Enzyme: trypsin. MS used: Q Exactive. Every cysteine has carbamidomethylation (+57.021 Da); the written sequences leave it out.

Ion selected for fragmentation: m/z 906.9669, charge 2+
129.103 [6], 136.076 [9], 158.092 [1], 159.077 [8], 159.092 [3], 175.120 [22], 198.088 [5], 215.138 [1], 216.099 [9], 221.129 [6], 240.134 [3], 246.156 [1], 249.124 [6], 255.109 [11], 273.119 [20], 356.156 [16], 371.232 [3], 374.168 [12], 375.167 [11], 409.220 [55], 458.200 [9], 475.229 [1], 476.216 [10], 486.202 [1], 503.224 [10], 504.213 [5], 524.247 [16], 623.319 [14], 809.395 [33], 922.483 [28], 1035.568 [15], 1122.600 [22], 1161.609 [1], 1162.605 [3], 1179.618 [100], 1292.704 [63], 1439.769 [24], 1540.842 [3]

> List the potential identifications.
TGNTFLGSLLWVDYAR
Match confidence: 99%

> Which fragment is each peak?
136.076: imm. Y | 158.092: y1-NH3 | 159.077: b2 | 159.092: imm. W | 175.120: y1 | 198.088: internal-NT-H2O | 216.099: internal-NT | 221.129: internal-TF-CO | 246.156: y2 | 249.124: internal-TF | 255.109: b3-H2O | 273.119: b3 | 356.156: b4-H2O | 371.232: internal-LGSL | 374.168: b4 | 409.220: y3 | 503.224: b5-H2O | 504.213: b5-NH3 | 524.247: y4 | 623.319: y5 | 809.395: y6 | 922.483: y7 | 1035.568: y8 | 1122.600: y9 | 1161.609: y10-H2O | 1179.618: y10 | 1292.704: y11 | 1439.769: y12

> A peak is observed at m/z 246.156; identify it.
Peak m/z 246.156 -> y2: the last 2 residues (AR), charge 1+.